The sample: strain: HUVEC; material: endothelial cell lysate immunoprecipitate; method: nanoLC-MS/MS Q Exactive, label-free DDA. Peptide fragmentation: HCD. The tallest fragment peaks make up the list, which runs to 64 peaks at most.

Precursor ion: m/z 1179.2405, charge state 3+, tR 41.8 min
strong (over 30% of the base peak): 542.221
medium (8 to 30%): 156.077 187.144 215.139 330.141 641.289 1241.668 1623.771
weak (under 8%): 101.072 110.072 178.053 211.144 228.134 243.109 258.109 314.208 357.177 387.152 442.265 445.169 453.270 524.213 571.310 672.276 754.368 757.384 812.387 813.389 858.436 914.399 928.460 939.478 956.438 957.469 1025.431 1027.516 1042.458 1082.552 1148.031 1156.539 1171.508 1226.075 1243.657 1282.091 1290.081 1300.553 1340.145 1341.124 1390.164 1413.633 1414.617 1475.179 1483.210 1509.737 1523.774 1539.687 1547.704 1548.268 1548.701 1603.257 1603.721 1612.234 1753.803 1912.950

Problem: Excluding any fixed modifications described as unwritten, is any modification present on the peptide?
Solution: Yes. To be listed: carbamidomethylation on C15 and carbamidomethylation on C23.

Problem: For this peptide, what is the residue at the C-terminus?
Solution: Residue: histidine (H).

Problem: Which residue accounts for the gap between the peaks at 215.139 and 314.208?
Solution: The difference is 99.069, which corresponds to valine (V), residue mass 99.068.

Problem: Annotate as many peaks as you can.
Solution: y1+ = 156.077, y2+ = 243.109, y3+ = 330.141, y4+ = 445.169, y5+ = 542.221, y6+ = 641.289, y7+ = 754.368, y8+ = 914.399, y9+ = 1042.458, y10+ = 1171.508, y11+ = 1300.553, y12+ = 1413.633, y14+ = 1623.771, y14++ = 812.387, y16++ = 956.438, y20++ = 1148.031, y21++ = 1226.075, y24++ = 1390.164, y25++ = 1483.210, y26++ = 1547.704, b2+ = 215.139, b3+ = 314.208, b4+ = 442.265, b5+ = 571.310, b6+ = 757.384, b7+ = 858.436, b10+ = 1241.668, b16+ = 1912.950, y5-H2O+ = 524.213, y9-NH3+ = 1025.431, y27-NH3++ = 1603.257, a2+ = 187.144, int PI = 211.144, int VQ = 228.134, int QE = 258.109, int VQE = 357.177, int EEQ = 387.152, int PILE = 453.270, int PGQTC[Carbamidomethyl]Q = 672.276, imm. Q = 101.072, imm. H = 110.072

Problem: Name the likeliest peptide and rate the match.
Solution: TLVQEWTVQRPGQTC[Carbamidomethyl]QPILEEQC[Carbamidomethyl]LVPDSSH
Est. probability: 0.99

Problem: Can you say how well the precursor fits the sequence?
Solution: Against the calculated m/z of 1179.2363, the error is +3.5 ppm.